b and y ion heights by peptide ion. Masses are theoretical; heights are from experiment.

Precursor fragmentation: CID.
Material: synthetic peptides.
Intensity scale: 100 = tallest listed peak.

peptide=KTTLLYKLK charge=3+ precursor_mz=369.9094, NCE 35
[147.113,5] y1 | [194.650,1] y3^2 | [222.644,1] b4^2 | [230.150,1] b2 | [260.197,7] y2 | [276.181,20] y4^2 | [279.186,1] b5^2 | [331.198,3] b3 |
[332.723,10] y5^2 | [360.718,1] b6^2 | [388.292,13] y3 | [389.265,4] y6^2 | [424.766,1] b7^2 | [439.789,10] y7^2 | [444.282,23] b4 | [481.308,26] b8^2 |
[490.313,100] y8^2 | [551.355,59] y4 | [557.366,6] b5 | [664.439,10] y5 | [720.429,1] b6 | [777.523,5] y6 | [848.524,1] b7 | [878.571,1] y7

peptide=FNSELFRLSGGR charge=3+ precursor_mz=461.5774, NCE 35
[145.085,1] y3^2 | [175.119,1] y1 | [188.601,1] y4^2 | [232.140,1] y2 | [245.143,15] y5^2 | [262.119,31] b2 | [289.162,5] y3 | [323.193,10] y6^2 |
[349.151,3] b3 | [376.194,6] y4 | [447.727,2] b7^2 | [453.269,42] y8^2 | [478.193,1] b4 | [489.278,3] y5 | [504.269,2] b8^2 | [517.791,18] y9^2 |
[561.307,100] y10^2 | [576.296,1] b10^2 | [591.277,1] b5 | [604.807,1] b11^2 | [618.328,37] y11^2 | [645.379,1] y6 | [738.346,1] b6 | [792.448,1] y7 |
[894.447,1] b7 | [1007.531,1] b8 | [1034.574,1] y9 | [1121.606,1] y10

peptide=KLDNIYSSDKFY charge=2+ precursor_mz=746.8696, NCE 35
[242.186,2] b2 | [329.150,15] y2 | [357.213,9] b3 | [374.205,1] b6^2 | [455.203,1] y7^2 | [457.245,14] y3 | [461.237,1] b8^2 | [471.256,2] b4 |
[568.767,1] y9^2 | [572.271,3] y4 | [582.798,2] b10^2 | [584.340,18] b5 | [626.280,1] y10^2 | [656.333,100] b11^2 | [659.304,5] y5 | [834.436,9] b7 |
[909.399,19] y7 | [921.468,8] b8 | [1022.483,3] y8 | [1036.495,40] b9 | [1136.526,13] y9 | [1164.589,41] b10 | [1251.553,7] y10 | [1311.658,1] b11 |
[1364.637,8] y11

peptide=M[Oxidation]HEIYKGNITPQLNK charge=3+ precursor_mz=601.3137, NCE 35
[261.156,5] y2 | [264.118,1] b4^2 | [285.102,21] b2 | [300.179,4] y5^2 | [374.240,8] y3 | [407.245,1] y7^2 | [409.697,1] b6^2 | [414.144,14] b3 |
[438.208,3] b7^2 | [464.267,3] y8^2 | [492.777,1] y9^2 | [495.229,8] b8^2 | [502.298,3] y4 | [527.228,12] b4 | [556.825,10] y10^2 | [599.351,1] y5 |
[638.356,17] y11^2 | [650.821,1] b11^2 | [690.292,18] b5 | [694.898,38] y12^2 | [700.399,46] y6 | [714.851,8] b12^2 | [759.420,100] y13^2 | [771.393,14] b13^2 |
[813.483,9] y7 | [818.387,8] b6 | [827.949,22] y14^2 | [828.414,22] b14^2 | [875.408,1] b7 | [927.526,5] y8 | [984.547,11] y9 | [989.451,2] b8 |
[1102.535,2] b9 | [1112.642,1] y10 | [1203.583,4] b10 | [1275.706,1] y11 | [1300.635,1] b11 | [1388.790,1] y12

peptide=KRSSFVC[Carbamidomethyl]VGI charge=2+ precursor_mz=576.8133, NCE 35
[189.123,3] y2 | [285.203,3] b2 | [288.192,7] y3 | [353.206,4] b6^2 | [372.235,1] b3 | [433.221,32] b7^2 | [448.222,17] y4 | [459.267,3] b4 |
[482.755,100] b8^2 | [511.266,42] b9^2 | [512.766,3] y9^2 | [547.291,5] y5 | [606.336,9] b5 | [694.359,1] y6 | [705.404,44] b6 | [781.391,1] y7 |
[865.435,11] b7 | [868.423,1] y8 | [964.503,7] b8 | [1021.525,3] b9 | [1024.524,4] y9

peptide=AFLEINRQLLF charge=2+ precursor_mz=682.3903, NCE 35
[219.113,1] b2 | [279.170,14] y2 | [332.197,2] b3 | [392.254,1] y3 | [422.737,1] b7^2 | [452.274,1] y7^2 | [461.239,3] b4 | [486.767,10] b8^2 |
[520.313,5] y4 | [543.309,80] b9^2 | [573.338,4] y9^2 | [574.324,3] b5 | [599.851,100] b10^2 | [646.872,1] y10^2 | [676.414,1] y5 | [688.366,1] b6 |
[790.457,7] y6 | [844.468,4] b7 | [903.541,4] y7 | [972.526,8] b8 | [1032.584,3] y8 | [1085.610,40] b9 | [1145.668,1] y9 | [1198.694,3] b10 |
[1292.736,1] y10

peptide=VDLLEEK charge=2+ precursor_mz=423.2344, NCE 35
[147.113,1] y1 | [215.103,35] b2 | [276.155,9] y2 | [316.187,3] y5^2 | [328.187,13] b3 | [373.700,1] y6^2 | [405.198,18] y3 | [441.271,4] b4 |
[518.282,34] y4 | [570.313,5] b5 | [631.366,100] y5 | [699.356,2] b6 | [746.393,30] y6

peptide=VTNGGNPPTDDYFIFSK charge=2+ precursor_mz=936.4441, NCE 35
[315.166,1] b3 | [372.188,1] b4 | [381.213,7] y3 | [429.209,1] b5 | [494.297,4] y4 | [543.252,15] b6 | [568.269,1] y9^2 | [616.795,1] y10^2 |
[640.305,1] b7 | [641.366,4] y5 | [665.322,20] y11^2 | [722.343,2] y12^2 | [737.358,2] b8 | [750.854,1] y13^2 | [779.365,2] y14^2 | [804.429,3] y6 |
[836.386,9] y15^2 | [838.405,2] b9 | [886.910,3] y16^2 | [919.456,12] y7 | [953.432,1] b10 | [1034.483,3] y8 | [1068.459,2] b11 | [1135.531,2] y9 |
[1231.523,1] b12 | [1232.583,10] y10 | [1329.636,100] y11 | [1378.591,2] b13 | [1443.679,5] y12 | [1491.675,5] b14 | [1500.701,2] y13 | [1557.722,3] y14 |
[1638.743,2] b15 | [1671.765,1] y15 | [1725.776,1] b16

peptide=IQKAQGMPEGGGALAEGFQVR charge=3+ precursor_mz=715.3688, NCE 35
[242.150,5] b2 | [274.187,7] y2 | [275.161,8] y4^2 | [285.174,2] b5^2 | [368.193,6] y6^2 | [370.245,8] b3 | [379.205,4] b7^2 | [402.246,13] y3 |
[403.711,8] y7^2 | [441.282,9] b4 | [460.253,7] y8^2 | [492.253,8] b9^2 | [520.763,13] b10^2 | [524.283,6] y10^2 | [549.274,28] b11^2 | [549.314,28] y4 |
[569.341,21] b5 | [581.304,13] y12^2 | [606.336,97] y5 | [613.303,38] b13^2 | [626.362,13] b6 | [669.845,32] b14^2 | [694.352,90] y14^2 | [705.364,43] b15^2 |
[735.378,76] y6 | [757.403,57] b7 | [759.872,21] y15^2 | [769.885,64] b16^2 | [788.383,27] y16^2 | [798.396,28] b17^2 | [806.416,100] y7 | [852.412,6] y17^2 |
[854.455,8] b8 | [919.500,39] y8 | [935.959,27] b19^2 | [951.978,39] y19^2 | [983.498,5] b9 | [985.494,13] b20^2 | [990.537,7] y9 | [1016.007,3] y20^2 |
[1040.519,9] b10 | [1047.558,14] y10 | [1097.541,7] b11 | [1104.580,2] y11 | [1154.562,6] b12 | [1161.601,4] y12 | [1225.599,6] b13 | [1387.696,2] y14 |
[1409.721,2] b15

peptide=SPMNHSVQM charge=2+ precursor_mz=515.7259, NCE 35
[150.058,3] y1 | [185.092,2] b2 | [278.117,19] y2 | [284.121,1] b5^2 | [301.142,1] y5^2 | [316.133,1] b3 | [377.171,5] b7^2 | [377.185,5] y3 |
[423.683,22] y7^2 | [430.175,2] b4 | [441.200,100] b8^2 | [464.217,4] y4 | [472.210,9] y8^2 | [567.234,6] b5 | [601.276,1] y5 | [654.266,3] b6 |
[715.319,3] y6 | [753.335,49] b7 | [846.360,5] y7 | [881.393,28] b8 | [943.412,1] y8